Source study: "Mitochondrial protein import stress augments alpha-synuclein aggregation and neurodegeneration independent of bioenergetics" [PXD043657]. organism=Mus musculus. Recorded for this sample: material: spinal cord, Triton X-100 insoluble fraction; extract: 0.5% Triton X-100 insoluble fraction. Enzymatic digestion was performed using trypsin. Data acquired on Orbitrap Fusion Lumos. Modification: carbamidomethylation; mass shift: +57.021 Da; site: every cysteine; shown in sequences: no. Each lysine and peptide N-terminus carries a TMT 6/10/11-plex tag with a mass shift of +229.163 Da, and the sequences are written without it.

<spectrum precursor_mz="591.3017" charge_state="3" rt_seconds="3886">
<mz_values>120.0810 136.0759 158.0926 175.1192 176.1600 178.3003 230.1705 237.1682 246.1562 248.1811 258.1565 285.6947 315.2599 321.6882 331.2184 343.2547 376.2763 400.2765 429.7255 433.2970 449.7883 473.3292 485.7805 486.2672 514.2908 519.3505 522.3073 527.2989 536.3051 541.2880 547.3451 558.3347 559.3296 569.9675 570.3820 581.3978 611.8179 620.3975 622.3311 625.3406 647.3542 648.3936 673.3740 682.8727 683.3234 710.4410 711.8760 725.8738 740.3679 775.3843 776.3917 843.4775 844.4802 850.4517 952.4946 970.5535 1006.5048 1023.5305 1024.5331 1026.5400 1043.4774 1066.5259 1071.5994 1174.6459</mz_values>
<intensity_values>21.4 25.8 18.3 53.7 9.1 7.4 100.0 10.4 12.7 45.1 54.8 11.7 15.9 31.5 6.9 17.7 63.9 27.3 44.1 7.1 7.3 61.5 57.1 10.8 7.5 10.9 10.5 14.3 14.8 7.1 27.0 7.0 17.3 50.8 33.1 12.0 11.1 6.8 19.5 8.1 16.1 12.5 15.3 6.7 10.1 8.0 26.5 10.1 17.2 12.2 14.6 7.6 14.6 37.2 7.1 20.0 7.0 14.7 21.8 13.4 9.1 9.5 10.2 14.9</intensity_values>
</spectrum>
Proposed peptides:
#1 LGFTSDTDRVEM(ox)R (prob. 0.99)
Modified residues: oxidation on M12
Theoretical neutral mass: 1770.8773 Da
Precursor mass error: +3.3 ppm
Intensity explained: 38%
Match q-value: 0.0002
Protein: Ankyrin-1 (Ank1, Q02357)
Neutral mass: 1770.883 Da
Residues the ladder does not order: S5-D6, T7-D8, V10-E11
Peak identities: 230.1705 whole tag | 258.1565 y2-64 | 175.1192 y1 | 569.9675 parent-64^3 | 850.4517 b6 | 400.2765 b2 | 547.3451 b3 | 120.0810 immonium F | 158.0926 y1-17 | 343.2547 b1 | 315.2599 a1 | 648.3936 b4 | 611.8179 b9^2 | 519.3505 a3 | 486.2672 y4-64 | 725.8738 b11^2 | 1066.5259 b8 | 620.3975 a4